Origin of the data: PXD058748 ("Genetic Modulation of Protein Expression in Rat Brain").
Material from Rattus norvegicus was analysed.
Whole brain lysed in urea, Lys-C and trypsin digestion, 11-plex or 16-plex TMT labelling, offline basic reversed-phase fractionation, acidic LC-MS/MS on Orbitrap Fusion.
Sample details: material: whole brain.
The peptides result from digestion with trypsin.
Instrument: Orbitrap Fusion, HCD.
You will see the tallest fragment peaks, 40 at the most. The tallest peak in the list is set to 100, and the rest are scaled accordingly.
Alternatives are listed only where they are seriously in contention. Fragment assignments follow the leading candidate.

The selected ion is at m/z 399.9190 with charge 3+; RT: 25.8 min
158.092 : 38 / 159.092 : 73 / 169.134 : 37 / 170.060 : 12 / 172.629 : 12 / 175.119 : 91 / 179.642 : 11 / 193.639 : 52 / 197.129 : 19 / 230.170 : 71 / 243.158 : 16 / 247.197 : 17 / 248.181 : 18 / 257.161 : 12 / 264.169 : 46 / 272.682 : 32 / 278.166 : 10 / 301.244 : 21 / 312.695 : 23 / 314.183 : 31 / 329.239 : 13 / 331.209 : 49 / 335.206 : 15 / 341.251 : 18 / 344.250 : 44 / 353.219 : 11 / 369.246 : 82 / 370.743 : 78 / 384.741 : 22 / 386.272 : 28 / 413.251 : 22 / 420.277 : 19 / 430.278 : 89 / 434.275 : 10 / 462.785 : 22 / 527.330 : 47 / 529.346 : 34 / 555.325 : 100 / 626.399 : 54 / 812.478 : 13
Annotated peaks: 175.12 [y1] | 331.21 [y3] | 430.28 [y4] | 529.35 [y5] | 626.40 [y6] | 812.48 [y7] | 386.27 [b1] | 193.64 [b1++] | 335.21 [b3++] | 384.74 [b4++] | 434.28 [b5++] | 462.79 [b6++] | 158.09 [y1-NH3] | 257.16 [y2-NH3] | 314.18 [y3-NH3] | 413.25 [y4-NH3] | 555.33 [b2-NH3] | 278.17 [b2-NH3++] | 169.13 [PV-CO internal] | 197.13 [PV internal] | 353.22 [PVVG internal] | 159.09 [immonium W] | 230.17 [tag ion]
Interpretation: (tmt)-RWPVVGVR
How sure: high, 99%
Calculated monoisotopic mass: 1196.7345 Da
Precursor error: +0.6 ppm
Bond coverage: 7 of 7
Source protein: Glycerol-3-phosphate dehydrogenase, mitochondrial (Gpd2, P35571)
Protein positions: 518-525
Observed mass: 1196.735 Da
Residues whose order the peaks leave open: none